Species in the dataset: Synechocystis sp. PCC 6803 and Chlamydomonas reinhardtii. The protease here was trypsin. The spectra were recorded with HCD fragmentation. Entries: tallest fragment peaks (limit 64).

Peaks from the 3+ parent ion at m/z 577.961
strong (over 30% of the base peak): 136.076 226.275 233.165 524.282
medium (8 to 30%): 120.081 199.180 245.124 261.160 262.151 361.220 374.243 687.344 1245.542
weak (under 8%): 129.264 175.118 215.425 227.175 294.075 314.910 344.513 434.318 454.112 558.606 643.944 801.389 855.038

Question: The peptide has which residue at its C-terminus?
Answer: R, arginine.

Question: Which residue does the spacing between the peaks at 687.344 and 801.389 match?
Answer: Gap 114.045: asparagine (N), residue mass 114.043.

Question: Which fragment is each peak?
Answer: 120.081 (immonium F), 136.076 (immonium Y), 175.118 (y1), 199.180 (int(II-CO)), 227.175 (int(II)), 233.165 (a2), 245.124 (y2-NH3), 261.160 (b2), 262.151 (y2), 361.220 (y3), 374.243 (b3), 524.282 (y4), 687.344 (y5), 801.389 (y6), 1245.542 (y11)

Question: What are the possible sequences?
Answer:
#1 FIILGSDANNYYVSR (prob. 0.99)

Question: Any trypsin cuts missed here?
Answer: None were missed.